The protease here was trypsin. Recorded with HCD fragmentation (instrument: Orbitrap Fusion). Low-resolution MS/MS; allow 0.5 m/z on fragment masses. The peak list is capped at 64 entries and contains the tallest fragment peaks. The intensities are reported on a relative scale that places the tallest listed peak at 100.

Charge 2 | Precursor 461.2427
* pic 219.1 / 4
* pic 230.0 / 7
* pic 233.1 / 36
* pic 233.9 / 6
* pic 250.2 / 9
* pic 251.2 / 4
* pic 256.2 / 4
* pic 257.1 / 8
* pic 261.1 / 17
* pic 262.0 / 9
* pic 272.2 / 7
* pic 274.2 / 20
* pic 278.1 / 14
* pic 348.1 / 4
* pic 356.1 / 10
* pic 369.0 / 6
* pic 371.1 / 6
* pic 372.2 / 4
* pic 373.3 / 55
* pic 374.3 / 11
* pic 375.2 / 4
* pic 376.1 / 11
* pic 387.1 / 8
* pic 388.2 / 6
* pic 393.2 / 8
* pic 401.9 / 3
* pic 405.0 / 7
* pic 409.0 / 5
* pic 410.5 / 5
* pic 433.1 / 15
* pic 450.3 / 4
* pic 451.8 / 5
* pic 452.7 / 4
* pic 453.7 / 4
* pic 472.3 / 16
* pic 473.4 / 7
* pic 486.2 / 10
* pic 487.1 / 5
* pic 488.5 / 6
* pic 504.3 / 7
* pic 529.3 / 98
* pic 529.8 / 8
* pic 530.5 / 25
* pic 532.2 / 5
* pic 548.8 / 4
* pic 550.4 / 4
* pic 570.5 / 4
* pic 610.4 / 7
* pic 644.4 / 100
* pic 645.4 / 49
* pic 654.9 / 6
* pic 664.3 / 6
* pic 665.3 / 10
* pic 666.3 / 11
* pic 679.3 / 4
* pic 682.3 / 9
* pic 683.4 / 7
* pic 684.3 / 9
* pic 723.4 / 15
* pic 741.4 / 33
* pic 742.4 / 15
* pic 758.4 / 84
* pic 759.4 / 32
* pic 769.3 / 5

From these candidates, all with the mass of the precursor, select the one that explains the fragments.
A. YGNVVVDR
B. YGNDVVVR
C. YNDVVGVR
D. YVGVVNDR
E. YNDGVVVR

E fits best.

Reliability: firm
Annotation:
y6+: 644.4
y5+: 529.3
y7+: 758.4
y3+: 373.3
y6+ isotope: 645.4
y7-NH3+: 741.4
y7+ isotope: 759.4
y2+: 274.2
b2-NH3+: 261.1
y4+: 472.3
y7-NH3+ isotope: 742.4
b4-NH3+: 433.1
b2+: 278.1
y3+ isotope: 374.3
b3-NH3+: 376.1
a2+: 250.2
b3+: 393.2
y4+ isotope: 473.4
b5-NH3+: 532.2
y2-H2O+: 256.2